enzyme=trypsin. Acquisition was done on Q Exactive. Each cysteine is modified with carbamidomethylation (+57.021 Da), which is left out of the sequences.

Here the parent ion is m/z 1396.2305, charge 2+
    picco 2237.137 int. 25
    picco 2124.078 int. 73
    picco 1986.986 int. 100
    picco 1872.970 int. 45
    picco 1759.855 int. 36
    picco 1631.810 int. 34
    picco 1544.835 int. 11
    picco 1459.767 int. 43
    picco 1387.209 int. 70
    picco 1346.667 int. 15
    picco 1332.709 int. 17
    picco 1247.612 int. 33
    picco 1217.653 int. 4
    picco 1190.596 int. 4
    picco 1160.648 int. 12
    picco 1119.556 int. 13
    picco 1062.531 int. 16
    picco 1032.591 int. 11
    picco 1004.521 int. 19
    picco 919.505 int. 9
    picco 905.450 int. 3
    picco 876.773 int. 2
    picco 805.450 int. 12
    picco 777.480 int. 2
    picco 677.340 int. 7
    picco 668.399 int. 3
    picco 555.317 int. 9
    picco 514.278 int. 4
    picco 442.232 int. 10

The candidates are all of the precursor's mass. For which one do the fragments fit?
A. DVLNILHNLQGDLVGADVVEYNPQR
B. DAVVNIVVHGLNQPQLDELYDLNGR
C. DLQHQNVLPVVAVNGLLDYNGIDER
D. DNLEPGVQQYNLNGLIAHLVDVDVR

It is A, DVLNILHNLQGDLVGADVVEYNPQR. Compare the matched b and y ions: 26 for A, 0 for B, 0 for C and 0 for D.

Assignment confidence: very strong
Annotated peaks: 514.278 -> y4+; 677.340 -> y5+; 905.450 -> y7+; 1004.521 -> y8+; 1119.556 -> y9+; 1190.596 -> y10+; 1247.612 -> y11+; 1346.667 -> y12+; 1459.767 -> y13+; 1631.810 -> y15+; 1759.855 -> y16+; 1872.970 -> y17+; 1986.986 -> y18+; 2124.078 -> y19+; 1062.531 -> y19++; 2237.137 -> y20+; 442.232 -> b4+; 555.317 -> b5+; 668.399 -> b6+; 805.450 -> b7+; 919.505 -> b8+; 1032.591 -> b9+; 1160.648 -> b10+; 1217.653 -> b11+; 1332.709 -> b12+; 1544.835 -> b14+; 1387.209 -> prec-H2O++